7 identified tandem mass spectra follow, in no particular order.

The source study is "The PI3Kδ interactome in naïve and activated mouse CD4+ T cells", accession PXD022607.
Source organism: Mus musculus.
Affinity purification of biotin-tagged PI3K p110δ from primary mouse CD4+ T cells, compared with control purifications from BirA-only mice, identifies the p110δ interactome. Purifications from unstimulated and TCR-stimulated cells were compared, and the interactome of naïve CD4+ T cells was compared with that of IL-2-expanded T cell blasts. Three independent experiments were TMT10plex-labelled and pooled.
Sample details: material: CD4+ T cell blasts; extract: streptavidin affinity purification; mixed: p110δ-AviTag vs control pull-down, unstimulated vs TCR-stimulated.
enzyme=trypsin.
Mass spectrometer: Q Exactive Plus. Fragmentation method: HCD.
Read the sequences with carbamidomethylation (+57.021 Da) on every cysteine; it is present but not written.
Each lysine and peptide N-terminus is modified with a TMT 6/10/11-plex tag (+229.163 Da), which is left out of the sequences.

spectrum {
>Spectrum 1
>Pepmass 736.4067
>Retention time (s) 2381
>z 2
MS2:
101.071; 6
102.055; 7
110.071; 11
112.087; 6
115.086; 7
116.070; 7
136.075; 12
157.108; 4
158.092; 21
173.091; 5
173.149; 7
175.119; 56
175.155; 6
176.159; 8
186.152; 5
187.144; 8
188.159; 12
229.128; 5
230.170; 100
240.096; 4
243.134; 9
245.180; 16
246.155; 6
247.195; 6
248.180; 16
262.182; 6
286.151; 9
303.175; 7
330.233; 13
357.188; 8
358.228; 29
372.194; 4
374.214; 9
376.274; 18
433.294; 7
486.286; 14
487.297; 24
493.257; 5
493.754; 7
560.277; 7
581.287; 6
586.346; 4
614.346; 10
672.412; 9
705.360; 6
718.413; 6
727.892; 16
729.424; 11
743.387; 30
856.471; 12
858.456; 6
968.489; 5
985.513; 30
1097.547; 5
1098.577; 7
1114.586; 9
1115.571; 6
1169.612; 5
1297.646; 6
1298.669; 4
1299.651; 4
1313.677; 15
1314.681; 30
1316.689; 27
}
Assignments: 175.119: y1, 246.155: y2, 303.175: y3, 374.214: y4, 487.297: y5, 729.424: y7, 1114.586: y10, 358.228: b1, 486.286: b2, 614.346: b3, 743.387: b4, 856.471: b5, 985.513: b6, 157.108: y1-H2O, 158.092: y1-NH3, 229.128: y2-NH3, 286.151: y3-NH3, 357.188: y4-NH3, 1097.547: y10-NH3, 968.489: b6-NH3, 330.233: a1, 586.346: a3, 727.892: parent-NH3^2, 243.134: internal EL, 101.071: Q immonium, 102.055: E immonium, 112.087: R-NH3 immonium, 230.170: cleaved tag
Call: QQQELELAGAR [0.99]
PTMs: only the fixed ones
Error: -0.3 ppm
Measured neutral mass: 1470.799 Da
Order not fixed by the main ion series: none

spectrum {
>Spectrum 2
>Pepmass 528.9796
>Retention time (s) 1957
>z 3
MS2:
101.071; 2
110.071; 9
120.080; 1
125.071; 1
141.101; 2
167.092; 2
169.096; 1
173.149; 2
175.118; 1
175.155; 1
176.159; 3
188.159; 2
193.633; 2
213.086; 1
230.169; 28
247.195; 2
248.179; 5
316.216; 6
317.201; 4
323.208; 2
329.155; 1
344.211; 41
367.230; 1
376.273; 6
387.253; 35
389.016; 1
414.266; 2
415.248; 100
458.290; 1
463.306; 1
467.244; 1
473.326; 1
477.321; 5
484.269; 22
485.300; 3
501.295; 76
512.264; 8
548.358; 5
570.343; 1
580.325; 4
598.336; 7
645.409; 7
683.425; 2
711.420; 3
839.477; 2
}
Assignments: 376.273: y1, 477.321: y2, 548.358: y3, 645.409: y4, 323.208: y4^2, 317.201: b1, 598.336: b4, 711.420: b5, 839.477: b6, 485.300: y7-H2O^2, 580.325: b4-H2O, 570.343: a4, 683.425: a5, 101.071: Q immonium, 230.169: cleaved tag
Call: SPPSLQTPATK [0.90]
PTMs: only the fixed ones
Error: -7.5 ppm
Measured neutral mass: 1583.917 Da
Order not fixed by the main ion series: P2-S4

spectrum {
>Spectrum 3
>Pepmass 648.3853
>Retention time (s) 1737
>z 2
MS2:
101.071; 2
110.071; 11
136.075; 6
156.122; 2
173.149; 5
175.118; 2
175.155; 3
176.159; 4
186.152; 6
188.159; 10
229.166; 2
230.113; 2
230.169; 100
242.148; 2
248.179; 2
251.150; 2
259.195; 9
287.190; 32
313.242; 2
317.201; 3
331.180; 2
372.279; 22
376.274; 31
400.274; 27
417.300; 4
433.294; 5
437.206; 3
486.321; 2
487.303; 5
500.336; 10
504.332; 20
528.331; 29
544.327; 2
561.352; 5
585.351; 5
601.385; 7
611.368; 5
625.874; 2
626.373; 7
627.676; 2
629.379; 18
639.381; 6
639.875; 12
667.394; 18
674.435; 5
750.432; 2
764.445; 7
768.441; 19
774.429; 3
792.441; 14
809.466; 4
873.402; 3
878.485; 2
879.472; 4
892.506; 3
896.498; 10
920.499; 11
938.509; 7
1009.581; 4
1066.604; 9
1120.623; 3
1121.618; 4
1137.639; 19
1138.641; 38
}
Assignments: 376.274: y1, 504.332: y2, 667.394: y3, 768.441: y4, 896.498: y5, 1009.581: y6, 287.190: b1, 400.274: b2, 528.331: b3, 629.379: b4, 792.441: b5, 920.499: b6, 486.321: y2-H2O, 487.303: y2-NH3, 750.432: y4-H2O, 878.485: y5-H2O, 879.472: y5-NH3, 611.368: b4-H2O, 774.429: b5-H2O, 259.195: a1, 372.279: a2, 500.336: a3, 601.385: a4, 764.445: a5, 892.506: a6, 639.381: parent-H2O^2, 639.875: parent-NH3^2, 230.113: internal QT, 242.148: internal LQ, 101.071: Q immonium, 136.075: Y immonium, 230.169: cleaved tag
Call: GLQTYQK [0.99]
PTMs: only the fixed ones
Error: -7.0 ppm
Measured neutral mass: 1294.756 Da
Order not fixed by the main ion series: none

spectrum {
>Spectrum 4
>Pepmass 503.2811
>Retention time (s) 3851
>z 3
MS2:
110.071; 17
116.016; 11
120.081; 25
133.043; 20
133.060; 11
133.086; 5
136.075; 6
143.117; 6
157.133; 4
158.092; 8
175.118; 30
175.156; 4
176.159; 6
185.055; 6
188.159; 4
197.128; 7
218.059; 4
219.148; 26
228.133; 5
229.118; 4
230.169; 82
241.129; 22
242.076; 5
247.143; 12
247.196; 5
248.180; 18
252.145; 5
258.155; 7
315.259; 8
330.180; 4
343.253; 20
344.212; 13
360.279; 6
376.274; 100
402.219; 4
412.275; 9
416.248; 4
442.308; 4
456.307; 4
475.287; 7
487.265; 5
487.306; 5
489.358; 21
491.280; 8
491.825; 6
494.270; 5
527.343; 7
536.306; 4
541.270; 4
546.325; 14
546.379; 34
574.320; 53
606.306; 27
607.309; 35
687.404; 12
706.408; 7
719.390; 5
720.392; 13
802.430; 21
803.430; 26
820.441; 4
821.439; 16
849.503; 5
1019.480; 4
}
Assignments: 376.274: y1, 489.358: y2, 546.379: y3, 706.408: y4, 821.439: y5, 343.253: b1, 574.320: b3, 687.404: b4, 802.430: b5, 1019.480: b7, 803.430: y5-H2O, 402.219: y5-H2O^2, 315.259: a1, 475.287: a2, 546.325: a3, 133.043: C(cam) immonium, 230.169: cleaved tag
Call: ICALDCGLK [0.99]
PTMs: only the fixed ones
Error: -5.9 ppm
Measured neutral mass: 1506.821 Da
Order not fixed by the main ion series: C2-A3

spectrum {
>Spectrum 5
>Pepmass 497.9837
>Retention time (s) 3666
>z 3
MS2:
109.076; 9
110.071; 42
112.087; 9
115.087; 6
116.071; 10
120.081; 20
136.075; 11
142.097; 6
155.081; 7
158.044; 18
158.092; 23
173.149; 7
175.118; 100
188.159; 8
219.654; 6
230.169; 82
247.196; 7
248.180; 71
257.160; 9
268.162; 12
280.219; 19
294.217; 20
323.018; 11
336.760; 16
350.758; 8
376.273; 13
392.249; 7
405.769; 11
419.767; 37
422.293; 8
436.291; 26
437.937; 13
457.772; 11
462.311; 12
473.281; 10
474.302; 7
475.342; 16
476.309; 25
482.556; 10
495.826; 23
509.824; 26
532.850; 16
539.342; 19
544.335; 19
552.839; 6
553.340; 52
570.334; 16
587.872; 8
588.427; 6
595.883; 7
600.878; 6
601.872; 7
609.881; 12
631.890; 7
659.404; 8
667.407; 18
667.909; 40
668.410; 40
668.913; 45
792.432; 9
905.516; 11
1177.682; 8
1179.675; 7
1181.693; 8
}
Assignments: 175.118: y1, 474.302: y4, 792.432: y7, 905.516: y8, 294.217: b1^2, 350.758: b2^2, 436.291: b4^2, 509.824: b5^2, 553.340: b6^2, 609.881: b7^2, 158.092: y1-NH3, 257.160: y2-NH3, 544.335: b6-H2O^2, 600.878: b7-H2O^2, 112.087: R-NH3 immonium, 120.081: F immonium, 230.169: cleaved tag
Call: KIGNFSIVR [0.99]
PTMs: only the fixed ones
Error: -3.1 ppm
Measured neutral mass: 1490.929 Da
Order not fixed by the main ion series: G3-N4

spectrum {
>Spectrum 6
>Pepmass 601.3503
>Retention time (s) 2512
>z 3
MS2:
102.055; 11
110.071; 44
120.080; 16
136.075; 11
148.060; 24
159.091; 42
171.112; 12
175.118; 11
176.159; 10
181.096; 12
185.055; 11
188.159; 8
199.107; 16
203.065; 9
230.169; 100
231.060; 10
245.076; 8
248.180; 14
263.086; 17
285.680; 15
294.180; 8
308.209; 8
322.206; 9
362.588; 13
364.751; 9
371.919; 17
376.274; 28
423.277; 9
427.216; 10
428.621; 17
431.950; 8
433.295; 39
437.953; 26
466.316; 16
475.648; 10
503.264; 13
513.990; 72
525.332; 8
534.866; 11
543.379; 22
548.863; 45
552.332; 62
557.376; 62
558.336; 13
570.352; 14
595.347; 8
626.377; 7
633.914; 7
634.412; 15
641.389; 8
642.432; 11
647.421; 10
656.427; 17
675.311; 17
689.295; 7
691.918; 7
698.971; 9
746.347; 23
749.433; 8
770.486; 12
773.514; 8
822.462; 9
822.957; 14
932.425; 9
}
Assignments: 148.060: y1, 263.086: y2, 689.295: y6, 322.206: b4^2, 557.376: b6^2, 656.427: b8^2, 770.486: b10^2, 245.076: y2-H2O, 525.332: b3-NH3, 626.377: b4-NH3, 548.863: b6-NH3^2, 647.421: b8-H2O^2, 595.347: parent-H2O^3, 427.216: internal PTID, 102.055: E immonium, 230.169: cleaved tag
Call: RGVTIKPTIDDE [0.90]
PTMs: only the fixed ones
Error: -3.3 ppm
Measured neutral mass: 1801.029 Da
Order not fixed by the main ion series: R1-T4, I5-K6, P7-T8, I9-D10

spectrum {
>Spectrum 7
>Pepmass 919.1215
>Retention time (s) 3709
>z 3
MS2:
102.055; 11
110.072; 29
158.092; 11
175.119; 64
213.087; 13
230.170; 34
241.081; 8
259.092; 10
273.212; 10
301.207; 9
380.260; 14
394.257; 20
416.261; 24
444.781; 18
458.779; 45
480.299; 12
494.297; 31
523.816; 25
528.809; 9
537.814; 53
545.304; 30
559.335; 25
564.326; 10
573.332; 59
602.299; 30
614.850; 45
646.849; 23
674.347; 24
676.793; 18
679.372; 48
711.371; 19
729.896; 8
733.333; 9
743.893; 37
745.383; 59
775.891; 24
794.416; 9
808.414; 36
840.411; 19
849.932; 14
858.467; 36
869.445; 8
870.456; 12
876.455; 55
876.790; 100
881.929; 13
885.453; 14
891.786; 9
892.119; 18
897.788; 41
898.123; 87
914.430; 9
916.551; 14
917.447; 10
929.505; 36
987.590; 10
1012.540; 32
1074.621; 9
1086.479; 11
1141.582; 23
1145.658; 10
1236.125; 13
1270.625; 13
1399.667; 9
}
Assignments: 175.119: y1, 416.261: y3, 545.304: y4, 674.347: y5, 745.383: y6, 858.467: y7, 929.505: y8, 301.207: b1, 394.257: b3^2, 916.551: b4, 458.779: b4^2, 987.590: b5, 494.297: b5^2, 1074.621: b6, 537.814: b6^2, 1145.658: b7, 573.332: b7^2, 646.849: b8^2, 711.371: b9^2, 775.891: b10^2, 840.411: b11^2, 158.092: y1-NH3, 1012.540: y9-CH4SO, 1141.582: y10-CH4SO, 1270.625: y11-CH4SO, 1399.667: y12-CH4SO, 528.809: b6-H2O^2, 564.326: b7-H2O^2, 273.212: a1, 897.788: parent-CH4SO^3, 241.081: internal EE-H2O, 259.092: internal EE, 102.055: E immonium, 230.170: cleaved tag, 898.123: parent-CH4SO^3 iso1
Call: AKEEASAM(ox)EEEM(ox)ALAEEQLR [0.99]
PTMs: oxidation on M8 and oxidation on M12
Error: -1.1 ppm
Measured neutral mass: 2754.343 Da
Order not fixed by the main ion series: K2-E3, Q18-L19